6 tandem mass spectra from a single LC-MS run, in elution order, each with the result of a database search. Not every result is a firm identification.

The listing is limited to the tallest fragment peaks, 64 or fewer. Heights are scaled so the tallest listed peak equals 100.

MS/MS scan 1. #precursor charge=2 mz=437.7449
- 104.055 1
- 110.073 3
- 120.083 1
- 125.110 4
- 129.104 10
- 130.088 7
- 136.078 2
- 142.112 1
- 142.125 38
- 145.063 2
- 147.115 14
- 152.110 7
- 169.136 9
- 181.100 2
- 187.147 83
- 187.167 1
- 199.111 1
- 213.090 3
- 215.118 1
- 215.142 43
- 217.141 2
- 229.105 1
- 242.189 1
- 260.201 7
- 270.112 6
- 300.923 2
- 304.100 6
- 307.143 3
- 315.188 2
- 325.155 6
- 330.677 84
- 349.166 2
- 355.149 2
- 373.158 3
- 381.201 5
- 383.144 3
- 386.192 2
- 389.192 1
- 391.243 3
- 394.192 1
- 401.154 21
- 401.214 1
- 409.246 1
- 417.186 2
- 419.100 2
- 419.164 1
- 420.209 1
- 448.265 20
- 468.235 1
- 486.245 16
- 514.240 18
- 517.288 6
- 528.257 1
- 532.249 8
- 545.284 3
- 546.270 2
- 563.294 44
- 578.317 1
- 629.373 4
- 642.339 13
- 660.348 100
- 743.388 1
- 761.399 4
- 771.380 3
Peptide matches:
1. ITPN(+0.98)GMIK [0.99]
Chemical formula: C38H67N9O12S
Matched intensity: 75%
Cleavages seen: 7 of 7
Neutral mass: 873.475 Da
Order taken from the database: none
Peak annotations:
- 104.055 1 (M immonium)
- 110.073 3 (n/a)
- 120.083 1 (n/a)
- 125.110 4 (n/a)
- 129.104 10 (y1-H2O)
- 130.088 7 (y1-NH3)
- 136.078 2 (n/a)
- 142.112 1 (n/a)
- 142.125 38 (n/a)
- 145.063 2 (n/a)
- 147.115 14 (y1)
- 152.110 7 (n/a)
- 169.136 9 (n/a)
- 181.100 2 (internal-TP-H2O)
- 187.147 83 (a2)
- 187.167 1 (n/a)
- 199.111 1 (internal-TP)
- 213.090 3 (internal-PN(+0.98))
- 215.118 1 (n/a)
- 215.142 43 (b2)
- 217.141 2 (n/a)
- 229.105 1 (n/a)
- 242.189 1 (y2-H2O)
- 260.201 7 (y2)
- 270.112 6 (internal-PN(+0.98)G)
- 300.923 2 (n/a)
- 304.100 6 (internal-N(+0.98)GM)
- 307.143 3 (n/a)
- 315.188 2 (n/a)
- 325.155 6 (n/a)
- 330.677 84 (y6++)
- 349.166 2 (n/a)
- 355.149 2 (n/a)
- 373.158 3 (n/a)
- 381.201 5 (y7++)
- 383.144 3 (n/a)
- 386.192 2 (n/a)
- 389.192 1 (n/a)
- 391.243 3 (y3)
- 394.192 1 (n/a)
- 401.154 21 (internal-PN(+0.98)GM)
- 401.214 1 (n/a)
- 409.246 1 (n/a)
- 417.186 2 (internal-N(+0.98)GMI)
- 419.100 2 (n/a)
- 419.164 1 (n/a)
- 420.209 1 (n/a)
- 448.265 20 (y4)
- 468.235 1 (n/a)
- 486.245 16 (n/a)
- 514.240 18 (internal-PN(+0.98)GMI)
- 517.288 6 (n/a)
- 528.257 1 (n/a)
- 532.249 8 (n/a)
- 545.284 3 (n/a)
- 546.270 2 (y5-NH3)
- 563.294 44 (y5)
- 578.317 1 (n/a)
- 629.373 4 (n/a)
- 642.339 13 (n/a)
- 660.348 100 (y6)
- 743.388 1 (y7-H2O)
- 761.399 4 (y7)
- 771.380 3 (n/a)

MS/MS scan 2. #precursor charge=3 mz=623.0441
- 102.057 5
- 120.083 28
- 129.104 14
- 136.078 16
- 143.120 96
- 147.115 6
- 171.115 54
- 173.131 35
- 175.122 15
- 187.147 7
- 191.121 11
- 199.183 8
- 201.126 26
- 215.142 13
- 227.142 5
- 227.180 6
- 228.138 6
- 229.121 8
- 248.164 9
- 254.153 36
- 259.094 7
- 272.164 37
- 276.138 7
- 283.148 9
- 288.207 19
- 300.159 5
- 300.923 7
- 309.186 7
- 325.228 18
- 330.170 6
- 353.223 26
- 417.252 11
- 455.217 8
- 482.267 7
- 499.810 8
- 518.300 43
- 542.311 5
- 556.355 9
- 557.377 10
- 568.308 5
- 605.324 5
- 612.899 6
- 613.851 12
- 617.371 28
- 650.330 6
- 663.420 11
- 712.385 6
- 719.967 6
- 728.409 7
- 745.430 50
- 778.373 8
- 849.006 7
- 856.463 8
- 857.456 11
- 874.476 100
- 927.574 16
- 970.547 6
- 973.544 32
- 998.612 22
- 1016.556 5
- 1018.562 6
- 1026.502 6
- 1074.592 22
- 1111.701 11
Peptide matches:
1. AVEELTLIAGQK(+57.02)PVITK [0.70]
2. none of these [0.30]
Neutral mass: 1866.110 Da
Peak annotations:
- 102.057 5 (E immonium)
- 120.083 28 (n/a)
- 129.104 14 (y1-H2O)
- 136.078 16 (n/a)
- 143.120 96 (a2)
- 147.115 6 (y1)
- 171.115 54 (b2)
- 173.131 35 (n/a)
- 175.122 15 (n/a)
- 187.147 7 (n/a)
- 191.121 11 (n/a)
- 199.183 8 (n/a)
- 201.126 26 (n/a)
- 215.142 13 (n/a)
- 227.142 5 (n/a)
- 227.180 6 (n/a)
- 228.138 6 (n/a)
- 229.121 8 (n/a)
- 248.164 9 (y2)
- 254.153 36 (n/a)
- 259.094 7 (n/a)
- 272.164 37 (a3)
- 276.138 7 (n/a)
- 283.148 9 (n/a)
- 288.207 19 (n/a)
- 300.159 5 (b3)
- 300.923 7 (n/a)
- 309.186 7 (n/a)
- 325.228 18 (n/a)
- 330.170 6 (n/a)
- 353.223 26 (n/a)
- 417.252 11 (n/a)
- 455.217 8 (n/a)
- 482.267 7 (n/a)
- 499.810 8 (y9++)
- 518.300 43 (n/a)
- 542.311 5 (n/a)
- 556.355 9 (y10++)
- 557.377 10 (y5)
- 568.308 5 (n/a)
- 605.324 5 (n/a)
- 612.899 6 (y11++)
- 613.851 12 (n/a)
- 617.371 28 (precursor-NH3+++)
- 650.330 6 (n/a)
- 663.420 11 (y12++)
- 712.385 6 (n/a)
- 719.967 6 (y13++)
- 728.409 7 (n/a)
- 745.430 50 (b14-NH3++)
- 778.373 8 (n/a)
- 849.006 7 (y15++)
- 856.463 8 (n/a)
- 857.456 11 (n/a)
- 874.476 100 (n/a)
- 927.574 16 (y8)
- 970.547 6 (n/a)
- 973.544 32 (n/a)
- 998.612 22 (y9)
- 1016.556 5 (n/a)
- 1018.562 6 (n/a)
- 1026.502 6 (n/a)
- 1074.592 22 (n/a)
- 1111.701 11 (y10)

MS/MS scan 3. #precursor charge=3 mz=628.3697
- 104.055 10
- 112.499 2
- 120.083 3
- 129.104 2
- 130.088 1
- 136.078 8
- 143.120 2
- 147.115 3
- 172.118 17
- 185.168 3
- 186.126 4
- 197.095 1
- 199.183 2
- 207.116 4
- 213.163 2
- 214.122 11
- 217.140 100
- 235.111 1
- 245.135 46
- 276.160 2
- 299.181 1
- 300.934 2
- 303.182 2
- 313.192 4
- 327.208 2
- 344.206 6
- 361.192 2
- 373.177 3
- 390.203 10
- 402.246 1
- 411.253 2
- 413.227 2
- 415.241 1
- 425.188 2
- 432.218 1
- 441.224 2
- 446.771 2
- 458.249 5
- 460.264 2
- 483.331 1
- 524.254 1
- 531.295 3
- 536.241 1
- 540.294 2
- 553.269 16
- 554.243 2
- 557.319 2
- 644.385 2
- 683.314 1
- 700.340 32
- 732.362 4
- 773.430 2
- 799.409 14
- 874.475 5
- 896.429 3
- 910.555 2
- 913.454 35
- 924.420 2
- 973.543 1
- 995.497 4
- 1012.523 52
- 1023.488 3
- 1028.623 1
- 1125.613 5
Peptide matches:
1. (+57.02)-KLLAPGTTAVTELVEQR [0.20]
2. K(+57.02)LLAPGTTAVTELVEQR [0.10]
3. none of these [0.70]
Too few site-determining ions to place the modification firmly.
Neutral mass: 1882.087 Da
Peak annotations for the first candidate:
- 104.055 10 (n/a)
- 112.499 2 (n/a)
- 120.083 3 (n/a)
- 129.104 2 (n/a)
- 130.088 1 (n/a)
- 136.078 8 (n/a)
- 143.120 2 (n/a)
- 147.115 3 (n/a)
- 172.118 17 (n/a)
- 185.168 3 (n/a)
- 186.126 4 (b1)
- 197.095 1 (n/a)
- 199.183 2 (n/a)
- 207.116 4 (n/a)
- 213.163 2 (n/a)
- 214.122 11 (n/a)
- 217.140 100 (n/a)
- 235.111 1 (n/a)
- 245.135 46 (n/a)
- 276.160 2 (n/a)
- 299.181 1 (n/a)
- 300.934 2 (n/a)
- 303.182 2 (y2)
- 313.192 4 (n/a)
- 327.208 2 (n/a)
- 344.206 6 (n/a)
- 361.192 2 (n/a)
- 373.177 3 (n/a)
- 390.203 10 (n/a)
- 402.246 1 (n/a)
- 411.253 2 (b8-H2O++)
- 413.227 2 (n/a)
- 415.241 1 (n/a)
- 425.188 2 (n/a)
- 432.218 1 (y3)
- 441.224 2 (n/a)
- 446.771 2 (b9-H2O++)
- 458.249 5 (n/a)
- 460.264 2 (n/a)
- 483.331 1 (b4)
- 524.254 1 (n/a)
- 531.295 3 (y4)
- 536.241 1 (n/a)
- 540.294 2 (n/a)
- 553.269 16 (n/a)
- 554.243 2 (n/a)
- 557.319 2 (n/a)
- 644.385 2 (y5)
- 683.314 1 (n/a)
- 700.340 32 (n/a)
- 732.362 4 (n/a)
- 773.430 2 (y6)
- 799.409 14 (n/a)
- 874.475 5 (y7)
- 896.429 3 (n/a)
- 910.555 2 (b9)
- 913.454 35 (n/a)
- 924.420 2 (n/a)
- 973.543 1 (y8)
- 995.497 4 (n/a)
- 1012.523 52 (n/a)
- 1023.488 3 (n/a)
- 1028.623 1 (n/a)
- 1125.613 5 (n/a)

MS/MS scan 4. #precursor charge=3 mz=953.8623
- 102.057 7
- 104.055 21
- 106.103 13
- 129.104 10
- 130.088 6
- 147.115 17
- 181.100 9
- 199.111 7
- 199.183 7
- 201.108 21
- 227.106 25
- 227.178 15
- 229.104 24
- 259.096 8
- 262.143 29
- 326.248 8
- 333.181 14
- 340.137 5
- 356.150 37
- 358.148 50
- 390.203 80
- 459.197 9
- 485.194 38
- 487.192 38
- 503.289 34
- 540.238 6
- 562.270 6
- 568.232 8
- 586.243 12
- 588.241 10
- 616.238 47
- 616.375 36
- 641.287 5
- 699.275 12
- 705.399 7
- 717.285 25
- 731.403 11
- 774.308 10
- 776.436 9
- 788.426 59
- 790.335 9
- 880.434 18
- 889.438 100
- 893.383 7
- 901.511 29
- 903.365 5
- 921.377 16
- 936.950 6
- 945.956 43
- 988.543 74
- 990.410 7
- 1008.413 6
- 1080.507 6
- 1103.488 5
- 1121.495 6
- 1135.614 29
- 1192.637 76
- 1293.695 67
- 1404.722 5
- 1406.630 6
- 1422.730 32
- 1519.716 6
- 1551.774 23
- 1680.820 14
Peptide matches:
1. LLVLEN(+0.98)GVIIKDESLDSMLATTQTVR [0.50]
2. none of these [0.50]
Neutral mass: 2858.565 Da
Peak annotations:
- 102.057 7 (E immonium)
- 104.055 21 (M immonium)
- 106.103 13 (n/a)
- 129.104 10 (n/a)
- 130.088 6 (n/a)
- 147.115 17 (n/a)
- 181.100 9 (n/a)
- 199.111 7 (n/a)
- 199.183 7 (a2)
- 201.108 21 (n/a)
- 227.106 25 (n/a)
- 227.178 15 (b2)
- 229.104 24 (n/a)
- 259.096 8 (n/a)
- 262.143 29 (n/a)
- 326.248 8 (b3)
- 333.181 14 (n/a)
- 340.137 5 (n/a)
- 356.150 37 (n/a)
- 358.148 50 (n/a)
- 390.203 80 (n/a)
- 459.197 9 (n/a)
- 485.194 38 (n/a)
- 487.192 38 (n/a)
- 503.289 34 (n/a)
- 540.238 6 (n/a)
- 562.270 6 (n/a)
- 568.232 8 (n/a)
- 586.243 12 (n/a)
- 588.241 10 (n/a)
- 616.238 47 (n/a)
- 616.375 36 (n/a)
- 641.287 5 (n/a)
- 699.275 12 (n/a)
- 705.399 7 (y6)
- 717.285 25 (n/a)
- 731.403 11 (n/a)
- 774.308 10 (n/a)
- 776.436 9 (y7)
- 788.426 59 (n/a)
- 790.335 9 (n/a)
- 880.434 18 (n/a)
- 889.438 100 (y16-NH3++)
- 893.383 7 (n/a)
- 901.511 29 (n/a)
- 903.365 5 (n/a)
- 921.377 16 (n/a)
- 936.950 6 (n/a)
- 945.956 43 (n/a)
- 988.543 74 (n/a)
- 990.410 7 (n/a)
- 1008.413 6 (n/a)
- 1080.507 6 (n/a)
- 1103.488 5 (n/a)
- 1121.495 6 (n/a)
- 1135.614 29 (n/a)
- 1192.637 76 (n/a)
- 1293.695 67 (b24++)
- 1404.722 5 (y13-H2O)
- 1406.630 6 (n/a)
- 1422.730 32 (y13)
- 1519.716 6 (n/a)
- 1551.774 23 (y14)
- 1680.820 14 (n/a)

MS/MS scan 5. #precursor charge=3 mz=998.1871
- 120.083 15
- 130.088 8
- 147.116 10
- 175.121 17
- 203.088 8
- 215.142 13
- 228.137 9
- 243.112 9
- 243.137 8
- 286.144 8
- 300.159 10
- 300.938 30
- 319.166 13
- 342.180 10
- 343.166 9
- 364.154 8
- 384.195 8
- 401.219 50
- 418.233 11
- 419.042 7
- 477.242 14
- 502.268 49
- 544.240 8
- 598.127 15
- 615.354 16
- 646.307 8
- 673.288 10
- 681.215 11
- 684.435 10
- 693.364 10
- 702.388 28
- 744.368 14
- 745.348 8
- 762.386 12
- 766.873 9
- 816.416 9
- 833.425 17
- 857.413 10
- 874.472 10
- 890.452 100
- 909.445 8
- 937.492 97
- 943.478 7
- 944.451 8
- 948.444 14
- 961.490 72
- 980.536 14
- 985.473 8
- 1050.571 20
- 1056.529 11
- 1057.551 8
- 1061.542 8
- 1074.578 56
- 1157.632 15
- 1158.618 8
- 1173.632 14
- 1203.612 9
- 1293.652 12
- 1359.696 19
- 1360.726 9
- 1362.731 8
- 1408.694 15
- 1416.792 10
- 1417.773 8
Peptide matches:
1. SVGFNSAVQALESNQVDAVIAGMSITPER picked at isotope +2 [0.90]
Chemical formula: C127H208N36O45S
Matched intensity: 55%
Cleavages seen: 13 of 28
Neutral mass: 2991.539 Da (M+2 peak)
Order taken from the database: S1-V8, S13-V16, D17-A18, V19-G22, P27-E28
Peak annotations:
- 120.083 15 (F immonium)
- 130.088 8 (n/a)
- 147.116 10 (n/a)
- 175.121 17 (y1)
- 203.088 8 (n/a)
- 215.142 13 (internal-IT)
- 228.137 9 (internal-VQ)
- 243.112 9 (internal-NQ)
- 243.137 8 (internal-LE)
- 286.144 8 (internal-VDA)
- 300.159 10 (n/a)
- 300.938 30 (n/a)
- 319.166 13 (n/a)
- 342.180 10 (internal-NQV)
- 343.166 9 (internal-QVD)
- 364.154 8 (n/a)
- 384.195 8 (y3-NH3)
- 401.219 50 (y3)
- 418.233 11 (n/a)
- 419.042 7 (n/a)
- 477.242 14 (n/a)
- 502.268 49 (y4)
- 544.240 8 (n/a)
- 598.127 15 (n/a)
- 615.354 16 (y5)
- 646.307 8 (n/a)
- 673.288 10 (n/a)
- 681.215 11 (n/a)
- 684.435 10 (n/a)
- 693.364 10 (n/a)
- 702.388 28 (y6)
- 744.368 14 (b8-H2O)
- 745.348 8 (b8-NH3)
- 762.386 12 (b8)
- 766.873 9 (n/a)
- 816.416 9 (y7-NH3)
- 833.425 17 (y7)
- 857.413 10 (n/a)
- 874.472 10 (n/a)
- 890.452 100 (b9)
- 909.445 8 (n/a)
- 937.492 97 (n/a)
- 943.478 7 (b10-H2O)
- 944.451 8 (b10-NH3)
- 948.444 14 (n/a)
- 961.490 72 (b10)
- 980.536 14 (n/a)
- 985.473 8 (n/a)
- 1050.571 20 (n/a)
- 1056.529 11 (n/a)
- 1057.551 8 (b11-NH3)
- 1061.542 8 (n/a)
- 1074.578 56 (b11)
- 1157.632 15 (n/a)
- 1158.618 8 (n/a)
- 1173.632 14 (y11)
- 1203.612 9 (b12)
- 1293.652 12 (n/a)
- 1359.696 19 (y13)
- 1360.726 9 (n/a)
- 1362.731 8 (n/a)
- 1408.694 15 (n/a)
- 1416.792 10 (n/a)
- 1417.773 8 (n/a)

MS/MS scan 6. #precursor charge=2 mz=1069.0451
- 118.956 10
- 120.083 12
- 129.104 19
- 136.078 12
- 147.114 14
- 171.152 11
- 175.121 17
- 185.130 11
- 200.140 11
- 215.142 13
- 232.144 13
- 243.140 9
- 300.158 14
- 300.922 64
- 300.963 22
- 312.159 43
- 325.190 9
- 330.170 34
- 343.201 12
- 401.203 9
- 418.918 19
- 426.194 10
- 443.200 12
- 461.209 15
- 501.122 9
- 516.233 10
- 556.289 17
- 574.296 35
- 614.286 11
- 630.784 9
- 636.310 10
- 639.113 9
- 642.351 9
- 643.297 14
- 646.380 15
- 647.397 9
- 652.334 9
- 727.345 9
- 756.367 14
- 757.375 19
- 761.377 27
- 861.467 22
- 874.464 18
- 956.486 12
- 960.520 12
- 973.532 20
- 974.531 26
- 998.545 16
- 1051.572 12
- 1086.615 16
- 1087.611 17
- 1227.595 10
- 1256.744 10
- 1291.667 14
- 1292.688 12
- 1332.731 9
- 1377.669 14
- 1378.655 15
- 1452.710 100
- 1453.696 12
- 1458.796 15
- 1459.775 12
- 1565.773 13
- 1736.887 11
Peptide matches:
1. N(+0.98)TLADYGDSLIVIADDEIAK [0.90]
Chemical formula: C93H149N21O36
Matched intensity: 27%
Cleavages seen: 9 of 19
Neutral mass: 2136.076 Da
Order taken from the database: N1-L3, G7-L10, A14-A19
Peak annotations:
- 118.956 10 (n/a)
- 120.083 12 (n/a)
- 129.104 19 (y1-H2O)
- 136.078 12 (Y immonium)
- 147.114 14 (y1)
- 171.152 11 (n/a)
- 175.121 17 (n/a)
- 185.130 11 (n/a)
- 200.140 11 (y2-H2O)
- 215.142 13 (n/a)
- 232.144 13 (n/a)
- 243.140 9 (n/a)
- 300.158 14 (internal-LAD)
- 300.922 64 (n/a)
- 300.963 22 (n/a)
- 312.159 43 (b3-H2O)
- 325.190 9 (n/a)
- 330.170 34 (b3)
- 343.201 12 (n/a)
- 401.203 9 (b4)
- 418.918 19 (n/a)
- 426.194 10 (n/a)
- 443.200 12 (n/a)
- 461.209 15 (n/a)
- 501.122 9 (n/a)
- 516.233 10 (b5)
- 556.289 17 (n/a)
- 574.296 35 (n/a)
- 614.286 11 (n/a)
- 630.784 9 (n/a)
- 636.310 10 (n/a)
- 639.113 9 (n/a)
- 642.351 9 (n/a)
- 643.297 14 (n/a)
- 646.380 15 (n/a)
- 647.397 9 (n/a)
- 652.334 9 (n/a)
- 727.345 9 (n/a)
- 756.367 14 (n/a)
- 757.375 19 (n/a)
- 761.377 27 (y7)
- 861.467 22 (n/a)
- 874.464 18 (y8)
- 956.486 12 (n/a)
- 960.520 12 (n/a)
- 973.532 20 (y9)
- 974.531 26 (n/a)
- 998.545 16 (n/a)
- 1051.572 12 (n/a)
- 1086.615 16 (y10)
- 1087.611 17 (y10 13C)
- 1227.595 10 (n/a)
- 1256.744 10 (n/a)
- 1291.667 14 (n/a)
- 1292.688 12 (n/a)
- 1332.731 9 (n/a)
- 1377.669 14 (n/a)
- 1378.655 15 (n/a)
- 1452.710 100 (n/a)
- 1453.696 12 (n/a)
- 1458.796 15 (y14)
- 1459.775 12 (n/a)
- 1565.773 13 (n/a)
- 1736.887 11 (y16)

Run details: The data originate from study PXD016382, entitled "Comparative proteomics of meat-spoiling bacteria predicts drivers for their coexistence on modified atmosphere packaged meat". Experimental condition: material: bacterial cells; medium: meat simulation medium; time: exponential growth phase. Digestion protease: trypsin. Precursors were fragmented using HCD; instrument: Q Exactive HF-X.